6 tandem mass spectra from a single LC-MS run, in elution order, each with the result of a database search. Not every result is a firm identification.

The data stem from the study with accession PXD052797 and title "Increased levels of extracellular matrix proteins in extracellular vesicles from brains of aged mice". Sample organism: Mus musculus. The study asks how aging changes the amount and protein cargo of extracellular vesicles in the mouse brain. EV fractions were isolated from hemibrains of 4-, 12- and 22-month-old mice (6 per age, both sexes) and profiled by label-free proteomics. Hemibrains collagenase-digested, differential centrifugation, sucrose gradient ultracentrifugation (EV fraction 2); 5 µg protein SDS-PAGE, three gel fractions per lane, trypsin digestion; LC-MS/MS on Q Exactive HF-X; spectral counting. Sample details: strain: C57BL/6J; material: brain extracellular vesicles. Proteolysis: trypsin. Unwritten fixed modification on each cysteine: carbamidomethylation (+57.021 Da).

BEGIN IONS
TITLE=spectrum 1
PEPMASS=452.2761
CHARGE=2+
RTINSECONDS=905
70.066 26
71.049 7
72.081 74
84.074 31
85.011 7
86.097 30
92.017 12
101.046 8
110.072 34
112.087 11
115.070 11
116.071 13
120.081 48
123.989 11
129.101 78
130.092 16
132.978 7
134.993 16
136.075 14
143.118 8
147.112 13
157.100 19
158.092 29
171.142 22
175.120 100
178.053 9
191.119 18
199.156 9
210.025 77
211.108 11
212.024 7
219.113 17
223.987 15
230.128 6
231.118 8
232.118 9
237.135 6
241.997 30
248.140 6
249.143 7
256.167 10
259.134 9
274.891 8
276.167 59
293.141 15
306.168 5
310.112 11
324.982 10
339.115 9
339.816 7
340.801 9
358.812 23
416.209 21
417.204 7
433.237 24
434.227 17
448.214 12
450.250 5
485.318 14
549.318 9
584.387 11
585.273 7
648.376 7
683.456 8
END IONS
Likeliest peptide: GVVVVM[+15.9949]KR, very high
Modifications: oxidation on M6
Monoisotopic mass: 902.5372 Da
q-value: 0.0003
From protein: Large ribosomal subunit protein eL28 (Rpl28, P41105)
Position in protein: 59-66
Neutral mass: 902.538 Da
Residues the ladder does not order: G1-V2, M6-K7
Peak assignments:
175.120  y1
129.101  a2
72.081  immonium V
158.092  y1-NH3
157.100  b2
485.318  y4-CH4SO
584.387  y5-CH4SO
112.087  immonium R-NH3
256.167  b3
549.318  y4
683.456  y6-CH4SO
648.376  y5
450.250  y3

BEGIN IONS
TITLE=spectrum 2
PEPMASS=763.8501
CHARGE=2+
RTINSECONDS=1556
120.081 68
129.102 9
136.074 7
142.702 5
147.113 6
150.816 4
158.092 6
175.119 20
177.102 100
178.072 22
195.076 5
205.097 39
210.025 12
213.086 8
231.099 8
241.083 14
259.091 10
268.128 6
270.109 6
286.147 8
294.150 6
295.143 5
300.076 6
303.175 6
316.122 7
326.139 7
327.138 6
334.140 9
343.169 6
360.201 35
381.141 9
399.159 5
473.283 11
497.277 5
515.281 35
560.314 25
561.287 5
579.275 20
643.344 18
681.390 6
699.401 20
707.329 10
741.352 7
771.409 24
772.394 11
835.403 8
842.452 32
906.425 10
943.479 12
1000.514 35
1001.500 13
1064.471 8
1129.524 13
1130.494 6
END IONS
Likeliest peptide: GFEEGTAQM[+15.9949]SLGQR, very high
Modifications: oxidation on M9
Monoisotopic mass: 1525.6831 Da
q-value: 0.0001
From protein: Peptidyl-prolyl cis-trans isomerase FKBP1B (Fkbp1b, Q9Z2I2)
Position in protein: 59-72
Neutral mass: 1525.686 Da
Residues the ladder does not order: G1-F2, E4-A7, Q8-M9
Peak assignments:
177.102  a2
120.081  immonium F
205.097  b2
360.201  y3
1000.514  y10-CH4SO
842.452  y8-CH4SO
560.314  y5
771.409  y7-CH4SO
175.119  y1
241.083  int. EE-H2O
473.283  y4
259.091  int. EE
334.140  b3
286.147  y2-NH3
835.403  y7
231.099  int. EE-CO
303.175  y2
343.169  y3-NH3
158.092  y1-NH3

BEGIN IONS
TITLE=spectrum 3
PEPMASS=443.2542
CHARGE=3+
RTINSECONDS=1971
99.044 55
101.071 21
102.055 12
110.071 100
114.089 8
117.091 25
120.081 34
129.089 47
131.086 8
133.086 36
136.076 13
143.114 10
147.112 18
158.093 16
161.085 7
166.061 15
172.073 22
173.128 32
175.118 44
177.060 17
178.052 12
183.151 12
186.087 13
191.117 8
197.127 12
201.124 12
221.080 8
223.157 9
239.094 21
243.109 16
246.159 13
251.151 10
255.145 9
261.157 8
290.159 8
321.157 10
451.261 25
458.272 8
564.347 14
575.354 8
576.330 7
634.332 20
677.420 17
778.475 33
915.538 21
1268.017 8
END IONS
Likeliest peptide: AGNAVHTLLLYR, very high
Modifications: none
Monoisotopic mass: 1326.7408 Da
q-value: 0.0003
From protein: Palmitoyl thioesterase CPT1C (Cpt1c, Q8BGD5)
Position in protein: 271-282
Neutral mass: 1326.741 Da
Residues the ladder does not order: A1-N3, A4-V5, L10-Y11
Peak assignments:
110.071  immonium H
175.118  y1
778.475  y6
451.261  y3
915.538  y7
101.071  a2
677.420  y5
243.109  b3
158.093  y1-NH3
564.347  y4
136.076  immonium Y
321.157  y2-NH3
458.272  y7^2

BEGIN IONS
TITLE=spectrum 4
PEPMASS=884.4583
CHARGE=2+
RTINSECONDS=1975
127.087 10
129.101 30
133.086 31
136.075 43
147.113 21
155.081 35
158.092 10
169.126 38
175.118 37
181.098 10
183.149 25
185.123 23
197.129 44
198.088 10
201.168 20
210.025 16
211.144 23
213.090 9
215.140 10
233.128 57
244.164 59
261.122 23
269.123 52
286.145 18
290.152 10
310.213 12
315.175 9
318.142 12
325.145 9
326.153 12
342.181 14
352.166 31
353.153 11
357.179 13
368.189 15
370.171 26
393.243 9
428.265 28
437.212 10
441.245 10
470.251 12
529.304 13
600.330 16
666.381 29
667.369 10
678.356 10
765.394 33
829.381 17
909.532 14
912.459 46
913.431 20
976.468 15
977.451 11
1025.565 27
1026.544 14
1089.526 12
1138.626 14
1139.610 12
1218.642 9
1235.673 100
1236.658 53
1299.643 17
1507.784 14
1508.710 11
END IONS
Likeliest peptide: VPGNTPLLFSTYVM[+15.9949]GR, moderate
Neutral mass: 1766.902 Da
Peak assignments:
1235.673  y11-CH4SO
197.129  b2
136.075  immonium Y
175.118  y1
829.381  y7
1299.643  y11
976.468  y8
368.189  b4
1507.784  y14-CH4SO
1026.544  b10
1089.526  y9
158.092  y1-NH3
678.356  y6-CH4SO
315.175  y3-CH4SO

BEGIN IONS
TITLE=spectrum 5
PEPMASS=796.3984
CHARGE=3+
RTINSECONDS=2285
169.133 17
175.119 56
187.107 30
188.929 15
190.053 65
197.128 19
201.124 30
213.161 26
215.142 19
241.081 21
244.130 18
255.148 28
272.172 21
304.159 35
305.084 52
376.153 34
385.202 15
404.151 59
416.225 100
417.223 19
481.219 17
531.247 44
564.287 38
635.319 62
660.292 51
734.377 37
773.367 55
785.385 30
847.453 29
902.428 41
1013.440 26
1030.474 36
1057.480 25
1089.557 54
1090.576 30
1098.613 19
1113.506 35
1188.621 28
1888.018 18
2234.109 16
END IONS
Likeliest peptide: LKDLEEGIQALM[+15.9949]QELEDGSPR, high
Modifications: oxidation on M12
Monoisotopic mass: 2386.1686 Da
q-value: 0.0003
Neutral mass: 2386.173 Da
Residues the ladder does not order: L1-M12, G18-S19
Peak assignments:
416.225  y4
175.119  y1
773.367  y7
660.292  y6
531.247  y5
902.428  y8
734.377  b13-H2O^2
1030.474  y9
255.148  y2-NH3
1013.440  y9-NH3
272.172  y2

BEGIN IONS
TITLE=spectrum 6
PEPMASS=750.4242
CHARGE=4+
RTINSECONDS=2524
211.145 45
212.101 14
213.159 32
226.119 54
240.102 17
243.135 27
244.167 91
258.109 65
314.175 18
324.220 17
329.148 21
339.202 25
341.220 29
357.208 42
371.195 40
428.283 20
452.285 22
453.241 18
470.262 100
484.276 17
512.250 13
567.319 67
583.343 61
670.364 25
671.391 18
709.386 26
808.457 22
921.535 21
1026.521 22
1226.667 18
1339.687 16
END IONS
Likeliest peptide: IVQEIPQLLDAAASPLIAEQEVLEALPK, high
Modifications: none
Monoisotopic mass: 2997.6638 Da
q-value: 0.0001
From protein: Neutral cholesterol ester hydrolase 1 (Nceh1, Q8BLF1)
Position in protein: 312-339
Neutral mass: 2997.668 Da
Residues the ladder does not order: I1-V2, P6-Q7, L9-L16, A18-E24, A25-L26, P27-K28
Peak assignments:
470.262  b4
244.167  y2
258.109  int. QE
583.343  b5
226.119  int. PQ
211.145  int. IP
371.195  int. QEI
213.159  b2
341.220  b3
243.135  int. EI
670.364  y12^2
339.202  int. IPQ
452.285  int. IPQL
808.457  b7
329.148  int. AEQ
921.535  b8
428.283  y4
1226.667  y11
453.241  b4-NH3